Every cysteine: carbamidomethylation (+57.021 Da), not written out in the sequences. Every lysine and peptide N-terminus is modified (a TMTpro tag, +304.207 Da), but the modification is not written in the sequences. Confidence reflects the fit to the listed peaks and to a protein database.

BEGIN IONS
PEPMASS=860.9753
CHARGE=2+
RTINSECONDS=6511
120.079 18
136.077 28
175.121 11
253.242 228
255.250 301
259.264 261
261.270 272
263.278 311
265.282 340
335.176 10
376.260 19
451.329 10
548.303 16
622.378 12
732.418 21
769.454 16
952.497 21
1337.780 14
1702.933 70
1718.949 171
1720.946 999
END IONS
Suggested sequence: AGDALGYFNGK
Chance of being right: 0.85
PTMs: only the fixed ones
Elemental formula: C66[13C]14H123N15[15N]4O22
Theoretical neutral mass: 1719.9441 Da
Precursor error: -4.7 ppm
Bonds covered: 4 of 10
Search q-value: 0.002
Measured neutral mass: 1719.936 Da
Peptide ends: one end was not made by the enzyme
Annotated peaks: 120.079 immonium F; 136.077 immonium Y; 548.303 b3; 622.378 y3; 732.418 b5; 769.454 y4; 952.497 b7; 1720.946 p

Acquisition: Organism of origin: Cricetulus griseus. Experimental condition: run type: fraction series; strain: CHO-K1 GS; material: cells; extract: tryptic peptides, high pH reversed-phase fraction; fraction: fraction 3. The proteins underwent trypsin digestion. MS instrument: timsTOF Pro.